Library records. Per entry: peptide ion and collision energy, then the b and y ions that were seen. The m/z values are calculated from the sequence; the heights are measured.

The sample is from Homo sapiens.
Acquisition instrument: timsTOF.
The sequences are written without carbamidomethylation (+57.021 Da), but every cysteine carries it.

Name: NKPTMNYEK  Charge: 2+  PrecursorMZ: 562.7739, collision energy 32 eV
243.145 0.22 = b2
276.155 0.13 = y2
439.219 0.07 = y3
441.246 0.14 = b4
553.262 0.35 = y4
572.286 0.15 = b5
684.302 0.32 = y5
686.329 0.21 = b6
785.350 0.25 = y6
849.392 0.22 = b7
882.403 1.00 = y7
1010.498 0.07 = y8

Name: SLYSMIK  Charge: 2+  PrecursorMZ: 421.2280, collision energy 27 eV
260.197 0.20 = y2
391.237 0.42 = y3
478.269 0.62 = y4
641.333 1.00 = y5
754.417 0.25 = y6

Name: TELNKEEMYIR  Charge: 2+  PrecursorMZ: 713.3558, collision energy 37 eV
288.203 0.30 = y2
451.266 0.13 = y3
458.225 0.23 = b4
582.307 0.17 = y4
586.320 0.54 = b5
711.349 0.31 = y5
715.362 0.51 = b6
840.392 1.00 = y6
844.405 0.39 = b7
968.487 0.33 = y7
975.445 0.24 = b8
1082.530 0.38 = y8
1195.614 0.43 = y9
1251.593 0.21 = b10

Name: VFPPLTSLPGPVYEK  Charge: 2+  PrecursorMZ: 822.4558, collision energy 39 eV
247.144 0.38 = b2
276.155 0.27 = y2
344.197 0.34 = b3
439.219 0.47 = y3
441.250 0.36 = b4
554.334 0.29 = b5
635.340 0.34 = y5
655.381 0.19 = b6
692.361 0.35 = y6
742.413 0.35 = b7
789.414 0.78 = y7
855.497 0.44 = b8
902.498 0.45 = y8
952.550 0.21 = b9
989.530 0.70 = y9
1090.578 0.25 = y10
1203.662 0.28 = y11
1205.693 0.42 = b12
1300.715 1.00 = y12
1397.767 0.19 = y13

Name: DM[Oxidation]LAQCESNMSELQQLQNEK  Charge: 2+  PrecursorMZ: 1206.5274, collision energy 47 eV
518.257 1.00 = y4
735.280 0.77 = b6
759.400 0.80 = y6
887.458 0.50 = y7
1000.542 0.80 = y8
1129.585 0.97 = y9

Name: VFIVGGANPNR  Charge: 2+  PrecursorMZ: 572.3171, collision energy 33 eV
247.144 0.47 = b2
360.228 0.47 = b3
386.215 0.33 = y3
500.258 0.28 = y4
571.295 0.72 = y5
573.340 0.71 = b6
628.316 0.58 = y6
685.338 0.84 = y7
784.406 1.00 = y8
897.490 0.52 = y9
1044.558 0.43 = y10

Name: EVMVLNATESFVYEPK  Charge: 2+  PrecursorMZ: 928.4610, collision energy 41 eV
229.118 0.40 = b2
244.166 0.51 = y2
360.159 0.83 = b3
373.208 0.34 = y3
459.227 1.00 = b4
536.271 0.35 = y4
572.311 0.28 = b5
635.340 0.36 = y5
686.354 0.27 = b6
757.391 0.37 = b7
782.408 0.26 = y6
858.439 0.32 = b8
869.440 0.51 = y7
987.482 0.17 = b9
998.483 0.28 = y8
1074.514 0.28 = b10
1099.531 0.14 = y9
1170.568 0.22 = y10
1284.611 0.53 = y11
1397.695 0.27 = y12
1483.714 0.34 = b13
1496.763 0.43 = y13
1612.756 0.22 = b14

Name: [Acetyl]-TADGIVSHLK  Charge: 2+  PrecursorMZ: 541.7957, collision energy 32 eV
330.130 0.29 = b3
387.151 0.29 = b4
397.256 0.49 = y3
484.288 0.52 = y4
583.356 0.83 = y5
696.440 0.19 = y6
753.462 0.26 = y7
868.489 1.00 = y8
939.526 0.39 = y9

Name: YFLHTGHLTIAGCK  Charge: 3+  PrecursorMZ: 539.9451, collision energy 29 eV
307.143 0.31 = y2
311.139 0.32 = b2
364.165 0.31 = y3
435.202 0.27 = y4
450.242 0.46 = y8²⁺
478.753 0.53 = y9²⁺
485.251 0.31 = b8²⁺
529.277 0.48 = y10²⁺
535.775 1.00 = b9²⁺
548.286 0.30 = y5
561.282 0.54 = b4
592.317 0.47 = b10²⁺
597.806 0.73 = y11²⁺
627.835 0.21 = b11²⁺
649.334 0.70 = y6
654.348 0.46 = y12²⁺
719.351 0.12 = b6
727.882 0.38 = y13²⁺
762.418 0.25 = y7
856.410 0.25 = b7
969.494 0.15 = b8
1057.546 0.16 = y10
1070.542 0.22 = b9